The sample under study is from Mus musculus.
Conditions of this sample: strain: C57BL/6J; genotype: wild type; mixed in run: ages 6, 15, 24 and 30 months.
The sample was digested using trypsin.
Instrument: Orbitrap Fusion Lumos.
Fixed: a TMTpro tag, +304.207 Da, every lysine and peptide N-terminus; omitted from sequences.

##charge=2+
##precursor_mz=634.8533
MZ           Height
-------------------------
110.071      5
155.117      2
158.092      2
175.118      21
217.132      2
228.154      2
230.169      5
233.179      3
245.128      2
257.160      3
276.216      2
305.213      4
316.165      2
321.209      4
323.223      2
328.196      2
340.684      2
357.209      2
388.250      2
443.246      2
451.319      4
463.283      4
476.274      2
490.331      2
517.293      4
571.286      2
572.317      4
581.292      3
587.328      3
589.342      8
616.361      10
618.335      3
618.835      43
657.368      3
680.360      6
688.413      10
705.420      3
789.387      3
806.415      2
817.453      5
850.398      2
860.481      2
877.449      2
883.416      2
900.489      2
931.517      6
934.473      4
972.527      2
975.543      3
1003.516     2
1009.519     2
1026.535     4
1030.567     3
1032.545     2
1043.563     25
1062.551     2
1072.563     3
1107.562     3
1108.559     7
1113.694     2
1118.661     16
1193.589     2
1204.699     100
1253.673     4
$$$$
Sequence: M(ox)EVPFAVR
Probability: 0.98
PTMs: oxidation on M1
Formula: C51[13C]7H94N12[15N]2O15S
Monoisotopic mass: 1267.6919 Da
Precursor mass error: +0.1 ppm
Intensity explained: 23%
Bonds covered: 4 of 7
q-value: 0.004
From protein: Glia-derived nexin (Serpine2, Q07235)
Observed mass: 1267.692 Da
Peak identities: 175.118 (y1), 688.413 (y6), 616.361 (b3-CH4SO), 589.342 (y5), 680.360 (b3), 931.517 (b6-CH4SO), 817.453 (y7), 572.317 (y5-NH3), 305.213 (cleaved tag), 517.293 (b2-CH4SO), 581.292 (b2), 257.160 (y2-NH3), 158.092 (y1-NH3), 860.481 (b5-CH4SO), 328.196 (y3-NH3)